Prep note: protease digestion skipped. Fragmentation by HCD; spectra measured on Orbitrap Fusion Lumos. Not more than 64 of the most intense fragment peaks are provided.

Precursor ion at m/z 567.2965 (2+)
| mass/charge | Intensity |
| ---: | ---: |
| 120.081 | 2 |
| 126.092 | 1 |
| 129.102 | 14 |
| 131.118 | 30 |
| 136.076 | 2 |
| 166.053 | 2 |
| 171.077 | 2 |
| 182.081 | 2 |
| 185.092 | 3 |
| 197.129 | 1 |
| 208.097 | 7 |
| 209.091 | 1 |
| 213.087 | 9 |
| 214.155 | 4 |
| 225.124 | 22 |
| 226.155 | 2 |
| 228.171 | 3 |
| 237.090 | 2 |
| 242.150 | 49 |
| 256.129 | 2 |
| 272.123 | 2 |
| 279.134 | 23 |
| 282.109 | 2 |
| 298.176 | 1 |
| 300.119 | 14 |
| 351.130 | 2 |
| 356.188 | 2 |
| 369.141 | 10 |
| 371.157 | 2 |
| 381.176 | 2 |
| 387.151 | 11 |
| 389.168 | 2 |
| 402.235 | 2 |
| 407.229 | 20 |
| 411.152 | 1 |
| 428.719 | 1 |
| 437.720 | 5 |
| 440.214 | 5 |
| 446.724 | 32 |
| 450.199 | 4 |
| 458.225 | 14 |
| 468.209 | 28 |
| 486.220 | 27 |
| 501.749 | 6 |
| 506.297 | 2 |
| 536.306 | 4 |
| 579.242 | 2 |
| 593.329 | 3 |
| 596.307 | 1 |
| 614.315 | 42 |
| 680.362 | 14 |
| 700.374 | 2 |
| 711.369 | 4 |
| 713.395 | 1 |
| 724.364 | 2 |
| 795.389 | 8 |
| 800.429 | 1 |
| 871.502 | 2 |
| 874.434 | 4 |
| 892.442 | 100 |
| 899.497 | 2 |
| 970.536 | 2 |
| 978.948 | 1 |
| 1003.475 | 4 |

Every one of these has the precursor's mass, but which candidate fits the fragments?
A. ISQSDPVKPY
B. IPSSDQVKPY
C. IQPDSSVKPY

Answer: C, IQPDSSVKPY. A count of matched b and y ions gives 4 for A, 5 for B and 10 for C.

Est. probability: 99%
Ion assignments: imm Y 136.076; y1 182.081; int(PD-CO) 185.092; int(PD) 213.087; a2 214.155; b2-NH3 225.124; int(KP) 226.155; int(VK) 228.171; b2 242.150; y2 279.134; int(PDS-H2O) 282.109; int(PDS) 300.119; int(PDSS) 387.151; int(DSSV) 389.168; int(SSVK) 402.235; y3 407.229; y8-H2O 2+ 437.720; y8 2+ 446.724; int(PDSSV) 486.220; y9-H2O 2+ 501.749; y4 506.297; y5 593.329; int(PDSSVK) 614.315; y6 680.362; y7 795.389; y8-H2O 874.434; y8 892.442; y9-NH3 1003.475